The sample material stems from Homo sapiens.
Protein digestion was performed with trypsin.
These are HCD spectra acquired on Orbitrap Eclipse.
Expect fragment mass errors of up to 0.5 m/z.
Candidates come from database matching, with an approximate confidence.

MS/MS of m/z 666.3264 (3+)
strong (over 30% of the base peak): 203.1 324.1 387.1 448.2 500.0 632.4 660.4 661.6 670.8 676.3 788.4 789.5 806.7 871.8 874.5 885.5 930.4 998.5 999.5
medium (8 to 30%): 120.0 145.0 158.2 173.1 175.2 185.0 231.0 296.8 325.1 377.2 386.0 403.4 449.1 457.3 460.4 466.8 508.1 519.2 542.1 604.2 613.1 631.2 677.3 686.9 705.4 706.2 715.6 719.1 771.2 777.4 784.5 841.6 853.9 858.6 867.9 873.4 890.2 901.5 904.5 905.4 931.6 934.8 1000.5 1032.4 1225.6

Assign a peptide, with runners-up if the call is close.
EAEFQAPPEPIQQEVER
Conf.: 0.99
Also possible: none in contention

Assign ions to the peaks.
y11^2+ 661.6; y8^2+ 500.0; b9 999.5; y6 788.4; y5 660.4; y8 998.5; b6 676.3; y16^2+ 934.8; b9 isotope 1000.5; y7 901.5; F immonium 120.0; y10^2+ 613.1; a2 173.1; y1 175.2

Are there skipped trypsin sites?
No site was missed.

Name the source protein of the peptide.
Golgi integral membrane protein 4 (GOLIM4, O00461), residues 311 to 327.

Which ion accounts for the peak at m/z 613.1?
m/z 613.1 is identified as y10^2+, representing the last 10 residues (PEPIQQEVER), charge 2+.